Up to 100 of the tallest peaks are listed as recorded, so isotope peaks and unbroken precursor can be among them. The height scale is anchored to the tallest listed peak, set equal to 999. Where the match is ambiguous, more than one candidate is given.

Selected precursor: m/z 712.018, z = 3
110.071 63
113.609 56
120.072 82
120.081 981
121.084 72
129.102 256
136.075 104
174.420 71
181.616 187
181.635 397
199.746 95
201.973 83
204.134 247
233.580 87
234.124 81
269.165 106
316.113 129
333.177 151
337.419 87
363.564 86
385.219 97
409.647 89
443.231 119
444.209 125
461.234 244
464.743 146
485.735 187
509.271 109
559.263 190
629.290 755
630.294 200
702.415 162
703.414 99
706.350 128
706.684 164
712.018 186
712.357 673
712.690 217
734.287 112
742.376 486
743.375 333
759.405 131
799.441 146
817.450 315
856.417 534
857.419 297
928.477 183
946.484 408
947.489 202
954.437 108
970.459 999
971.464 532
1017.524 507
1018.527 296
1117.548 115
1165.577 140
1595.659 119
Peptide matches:
  RLDEDLNNFAEDLKQEGK, secure
Mods: none
Formula: C90H144N26O34
Matched intensity: 73%
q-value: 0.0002
Annotation: immonium F = 120.081; immonium F M+1 = 121.084; y1-H2O = 129.102; y2 = 204.134; int AED = 316.113; y3 = 333.177; b3 = 385.219; y4-H2O = 443.231; y4-NH3 = 444.209; y4 = 461.234; y8-H2O²⁺ = 464.743; b8²⁺ = 485.735; b9²⁺ = 559.263; b5 = 629.290; b5 M+1 = 630.294; y6 = 702.415; y6 M+1 = 703.414; precursor-NH3³⁺ = 706.350; precursor-NH3³⁺ M+1 = 706.684; precursor³⁺ = 712.018; b6 = 742.376; b6 M+1 = 743.375; y7 = 817.450; b7 = 856.417; b7 M+1 = 857.419; y8-H2O = 928.477; y8 = 946.484; y8 M+1 = 947.489; b8 = 970.459; b8 M+1 = 971.464; y9 = 1017.524; y9 M+1 = 1018.527

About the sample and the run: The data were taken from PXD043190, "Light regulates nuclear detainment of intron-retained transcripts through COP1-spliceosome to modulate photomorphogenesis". The sample is from Arabidopsis thaliana. Recorded for this sample: genotype: DCS3 overexpression (HA tag); treatment: immunoprecipitation bait DCS3 (HA tag). Digestion: trypsin. MS2 spectra: HCD, acquired on Orbitrap Fusion.